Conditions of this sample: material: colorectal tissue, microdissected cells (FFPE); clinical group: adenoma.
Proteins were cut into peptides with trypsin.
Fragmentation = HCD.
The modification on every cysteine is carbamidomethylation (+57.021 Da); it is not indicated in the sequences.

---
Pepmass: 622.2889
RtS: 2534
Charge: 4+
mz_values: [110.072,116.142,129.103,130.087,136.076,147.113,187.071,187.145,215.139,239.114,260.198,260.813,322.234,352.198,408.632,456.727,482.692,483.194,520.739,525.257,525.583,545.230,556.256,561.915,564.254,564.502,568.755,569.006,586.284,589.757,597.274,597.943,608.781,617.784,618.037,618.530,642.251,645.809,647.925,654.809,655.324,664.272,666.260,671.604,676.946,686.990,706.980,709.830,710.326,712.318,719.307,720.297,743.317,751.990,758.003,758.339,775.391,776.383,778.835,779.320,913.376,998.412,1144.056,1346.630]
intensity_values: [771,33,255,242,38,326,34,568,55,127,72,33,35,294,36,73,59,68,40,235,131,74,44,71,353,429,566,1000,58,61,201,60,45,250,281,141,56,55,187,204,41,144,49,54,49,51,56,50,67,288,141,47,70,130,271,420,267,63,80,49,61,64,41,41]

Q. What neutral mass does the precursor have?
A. Neutral mass: 2485.126 Da; formula: (m/z − 1.00728) × 4.

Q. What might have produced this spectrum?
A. TLHTEDTDHQHTASHGEEEALK
How sure: 99%

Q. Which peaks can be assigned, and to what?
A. 147.11 y1 | 260.20 y2 | 775.39 y7 | 456.73 y8²⁺ | 586.28 y11²⁺ | 654.81 y12²⁺ | 525.26 y14³⁺ | 597.27 y16³⁺ | 712.32 y19³⁺ | 758.00 y20³⁺ | 568.76 y20⁴⁺ | 215.14 b2 | 352.20 b3 | 913.38 b8 | 589.76 b10²⁺ | 719.31 b19³⁺ | 129.10 y1-H2O | 130.09 y1-NH3 | 645.81 y12-H2O²⁺ | 709.83 y13-H2O²⁺ | 710.33 y13-NH3²⁺ | 778.84 b14-H2O²⁺ | 779.32 b14-NH3²⁺ | 187.15 a2 | 617.78 parent-H2O⁴⁺ | 618.04 parent-NH3⁴⁺ | 187.07 internal GE | 239.11 internal HT | 110.07 imm. H | 569.01 y20⁴⁺ 13C | 758.34 y20³⁺ 13C